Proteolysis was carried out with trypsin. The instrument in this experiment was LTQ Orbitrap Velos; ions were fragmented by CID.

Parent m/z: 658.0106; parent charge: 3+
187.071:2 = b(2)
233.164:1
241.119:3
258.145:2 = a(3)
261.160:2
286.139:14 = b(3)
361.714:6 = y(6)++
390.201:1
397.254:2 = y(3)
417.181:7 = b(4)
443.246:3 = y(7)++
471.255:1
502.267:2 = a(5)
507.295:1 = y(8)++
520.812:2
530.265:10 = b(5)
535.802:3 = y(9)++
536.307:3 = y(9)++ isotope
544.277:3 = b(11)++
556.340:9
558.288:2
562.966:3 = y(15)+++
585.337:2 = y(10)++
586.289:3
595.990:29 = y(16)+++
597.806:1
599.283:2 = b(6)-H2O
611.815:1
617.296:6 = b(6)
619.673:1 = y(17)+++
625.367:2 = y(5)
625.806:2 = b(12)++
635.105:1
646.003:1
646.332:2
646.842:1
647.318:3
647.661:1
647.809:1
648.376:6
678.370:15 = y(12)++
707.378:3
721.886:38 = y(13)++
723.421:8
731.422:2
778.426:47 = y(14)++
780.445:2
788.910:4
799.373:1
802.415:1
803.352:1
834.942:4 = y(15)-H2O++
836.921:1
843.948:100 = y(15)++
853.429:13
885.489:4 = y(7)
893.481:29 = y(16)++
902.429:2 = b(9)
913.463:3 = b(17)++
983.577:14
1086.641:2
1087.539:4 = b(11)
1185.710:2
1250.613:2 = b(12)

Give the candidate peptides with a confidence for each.
DAVMLSGEVGKYPIDLHK
ID confidence: confident